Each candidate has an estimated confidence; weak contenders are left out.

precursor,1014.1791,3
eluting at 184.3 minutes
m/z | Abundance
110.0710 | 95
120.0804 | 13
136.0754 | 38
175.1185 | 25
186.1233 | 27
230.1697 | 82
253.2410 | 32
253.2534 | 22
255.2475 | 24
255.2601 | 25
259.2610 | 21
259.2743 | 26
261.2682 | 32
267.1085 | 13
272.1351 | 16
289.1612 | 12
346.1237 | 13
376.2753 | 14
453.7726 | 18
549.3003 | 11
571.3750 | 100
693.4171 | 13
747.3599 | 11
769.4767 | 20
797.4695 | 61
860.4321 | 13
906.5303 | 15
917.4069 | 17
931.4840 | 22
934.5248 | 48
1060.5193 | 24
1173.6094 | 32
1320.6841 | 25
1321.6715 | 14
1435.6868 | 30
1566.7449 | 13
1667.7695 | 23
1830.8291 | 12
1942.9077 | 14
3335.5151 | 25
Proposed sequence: NVK[+229.1629]PEHYLYTMDFLEAISEELNR
Chance of being right: 99%
Runners-up: n/a
Mods: a TMT 6/10/11-plex tag on K3
Molecular formula: C134[13C]4H211N32[15N]O42S
Mass error: -2.0 ppm
Order not fixed by the main ion series: N1-K3, P4-E5, S18-L21
Peaks accounted for: 110.07 H immonium | 120.08 F immonium | 136.08 Y immonium | 175.12 y1+ | 186.12 a2+ | 230.17 whole tag | 267.11 int(EH) | 272.14 y2-NH3+ | 289.16 y2+ | 346.12 int(SEE) | 549.30 b7++ | 571.38 b3+ | 747.36 y6+ | 769.48 a5+ | 797.47 b5+ | 860.43 y7+ | 906.53 a6+ | 931.48 y8+ | 934.52 b6+ | 1060.52 y9+ | 1173.61 y10+ | 1320.68 y11+ | 1435.69 y12+ | 1566.74 y13+ | 1667.77 y14+ | 1830.83 y15+

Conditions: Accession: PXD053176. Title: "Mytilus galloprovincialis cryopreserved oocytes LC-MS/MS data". The sample originates from Mytilus galloprovincialis. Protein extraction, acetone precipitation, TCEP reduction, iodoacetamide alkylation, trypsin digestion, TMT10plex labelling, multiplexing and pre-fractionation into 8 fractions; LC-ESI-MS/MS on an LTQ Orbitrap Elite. Recorded for this sample: material: oocytes; multiplexed conditions: seawater control, DMSO 1.5 M, ethylene glycol 1.5 M, each cryoprotectant with flash freezing or monitored slow freezing; fraction: 5. Proteins were cut into peptides with trypsin. The instrument used was LTQ Orbitrap Elite.